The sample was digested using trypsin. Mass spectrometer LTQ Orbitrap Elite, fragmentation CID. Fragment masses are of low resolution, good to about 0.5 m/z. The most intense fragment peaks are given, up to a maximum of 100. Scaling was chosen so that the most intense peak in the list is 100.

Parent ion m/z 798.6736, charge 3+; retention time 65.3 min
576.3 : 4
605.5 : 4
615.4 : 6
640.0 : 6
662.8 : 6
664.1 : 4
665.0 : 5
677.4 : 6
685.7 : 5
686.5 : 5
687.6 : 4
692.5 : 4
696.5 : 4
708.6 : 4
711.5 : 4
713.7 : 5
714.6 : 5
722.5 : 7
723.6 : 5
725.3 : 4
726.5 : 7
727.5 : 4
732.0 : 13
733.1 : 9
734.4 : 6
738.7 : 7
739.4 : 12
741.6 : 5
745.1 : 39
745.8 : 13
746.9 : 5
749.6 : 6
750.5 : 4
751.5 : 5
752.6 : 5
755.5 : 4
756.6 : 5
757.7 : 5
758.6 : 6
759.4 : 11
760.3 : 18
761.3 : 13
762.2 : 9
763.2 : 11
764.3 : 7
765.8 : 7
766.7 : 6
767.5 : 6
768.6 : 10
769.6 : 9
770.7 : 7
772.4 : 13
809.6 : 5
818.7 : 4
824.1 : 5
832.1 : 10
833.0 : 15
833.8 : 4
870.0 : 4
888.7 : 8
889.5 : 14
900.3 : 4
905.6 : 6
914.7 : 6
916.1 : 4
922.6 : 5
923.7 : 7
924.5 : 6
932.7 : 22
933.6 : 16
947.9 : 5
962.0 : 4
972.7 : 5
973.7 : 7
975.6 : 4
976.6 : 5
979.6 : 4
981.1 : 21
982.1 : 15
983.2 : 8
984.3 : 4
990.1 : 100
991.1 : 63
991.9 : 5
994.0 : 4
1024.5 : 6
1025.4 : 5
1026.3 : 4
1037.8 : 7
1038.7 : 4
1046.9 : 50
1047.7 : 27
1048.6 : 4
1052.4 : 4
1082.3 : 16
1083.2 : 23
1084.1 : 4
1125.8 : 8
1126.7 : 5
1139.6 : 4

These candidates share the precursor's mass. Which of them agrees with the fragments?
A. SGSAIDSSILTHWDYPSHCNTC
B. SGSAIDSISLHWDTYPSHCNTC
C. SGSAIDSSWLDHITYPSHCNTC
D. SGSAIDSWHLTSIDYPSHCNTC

Option B.

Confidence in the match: very strong
Fragment ions:
990.1: y17++
1046.9: y18++
932.7: y16++
1082.3: y19++
888.7: y15++